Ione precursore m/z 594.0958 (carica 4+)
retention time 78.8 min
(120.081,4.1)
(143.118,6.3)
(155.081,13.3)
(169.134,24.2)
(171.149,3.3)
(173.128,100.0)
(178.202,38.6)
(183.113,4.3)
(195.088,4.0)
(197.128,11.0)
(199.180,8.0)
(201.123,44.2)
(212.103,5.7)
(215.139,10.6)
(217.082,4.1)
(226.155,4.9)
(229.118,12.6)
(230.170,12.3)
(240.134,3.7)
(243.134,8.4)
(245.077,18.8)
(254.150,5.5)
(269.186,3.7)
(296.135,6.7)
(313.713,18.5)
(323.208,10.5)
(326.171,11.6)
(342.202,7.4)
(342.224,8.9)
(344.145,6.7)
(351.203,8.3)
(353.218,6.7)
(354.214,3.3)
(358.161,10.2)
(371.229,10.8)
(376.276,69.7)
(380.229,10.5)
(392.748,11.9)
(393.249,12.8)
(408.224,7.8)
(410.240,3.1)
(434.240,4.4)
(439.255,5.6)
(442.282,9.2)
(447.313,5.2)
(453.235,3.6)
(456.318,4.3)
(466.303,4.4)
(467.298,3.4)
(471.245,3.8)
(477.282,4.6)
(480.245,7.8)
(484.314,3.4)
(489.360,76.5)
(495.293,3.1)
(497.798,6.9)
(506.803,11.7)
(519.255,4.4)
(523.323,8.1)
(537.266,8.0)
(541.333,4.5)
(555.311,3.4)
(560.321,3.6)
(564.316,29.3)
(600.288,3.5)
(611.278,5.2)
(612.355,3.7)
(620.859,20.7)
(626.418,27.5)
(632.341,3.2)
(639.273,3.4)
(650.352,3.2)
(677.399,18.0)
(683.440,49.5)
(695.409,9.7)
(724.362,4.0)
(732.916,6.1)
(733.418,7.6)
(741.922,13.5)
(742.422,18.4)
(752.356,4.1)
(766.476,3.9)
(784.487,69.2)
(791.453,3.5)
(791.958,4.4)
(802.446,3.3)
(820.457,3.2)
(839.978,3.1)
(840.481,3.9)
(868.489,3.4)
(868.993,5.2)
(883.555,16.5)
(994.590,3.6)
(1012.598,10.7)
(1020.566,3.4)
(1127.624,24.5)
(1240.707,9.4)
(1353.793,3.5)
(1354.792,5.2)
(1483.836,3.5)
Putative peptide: TVLGIGPGPVELIDEVTGHLK[TMT6plex]
Confidence: almost certain
Other candidates: none in contention
Mods: a TMT 6/10/11-plex tag on K21; Formula: C105[13C]4H182N25[15N]O32; Backbone bonds with an ion: 18 of 20; Protein match: Peptidyl-tRNA hydrolase 2, mitochondrial (Ptrh2, Q8R2Y8); Position in protein: 159-179; Stretches of unproven order: T1-V2, L3-G4
Fragment annotation:
155.081	internal GP
169.134	internal PV-CO
173.128	a2+
183.113	b2-H2O+
195.088	internal GH
197.128	internal PV
201.123	b2+
212.103	internal GPG
215.139	internal EL-CO
217.082	internal DE-CO
229.118	internal VE
230.170	whole tag
243.134	internal EL
245.077	internal DE
254.150	internal GPV
296.135	internal TGH
313.713	y3++
326.171	internal PVE
342.202	internal VEL
342.224	y4++
344.145	internal DEV
351.203	internal PGPV
353.218	b4-H2O+
358.161	internal IDE
371.229	b4+
376.276	y1+
392.748	y5++
439.255	internal PVEL
442.282	y6++
456.318	a5+
466.303	b5-H2O+
471.245	internal ELID
480.245	internal PGPVE
484.314	b5+
489.360	y2+
497.798	y7-H2O++
506.803	y7++
523.323	b6-H2O+
541.333	b6+
555.311	y8-H2O++
560.321	y13+++
564.316	y8++
620.859	y9++
626.418	y3+
677.399	y10++
683.440	y4+
695.409	b8+
732.916	y11-H2O++
733.418	y11-H2O++ iso1
741.922	y11++
742.422	y11++ iso1
766.476	y5-H2O+
784.487	y5+
791.453	y12++
791.958	y12++ iso1
839.978	y13++
840.481	y13++ iso1
868.489	y14++
868.993	y14++ iso1
883.555	y6+
994.590	y7-H2O+
1012.598	y7+
1020.566	b11+
1127.624	y8+
1240.707	y9+
1353.793	y10+
1354.792	y10+ iso1

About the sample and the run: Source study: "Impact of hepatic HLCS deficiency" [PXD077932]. Organism: Mus musculus. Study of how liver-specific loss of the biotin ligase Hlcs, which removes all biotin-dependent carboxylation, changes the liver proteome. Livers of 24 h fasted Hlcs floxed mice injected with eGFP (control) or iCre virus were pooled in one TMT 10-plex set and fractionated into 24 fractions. Recorded for this sample: run type: fraction series; material: liver; genotype: Hlcs floxed; time: 24 h fasted; tmt mix: eGFP-injected control and iCre-injected Hlcs liver knockout; fraction: 5. Digest: trypsin. Instrument and fragmentation method: Orbitrap Fusion Lumos, HCD.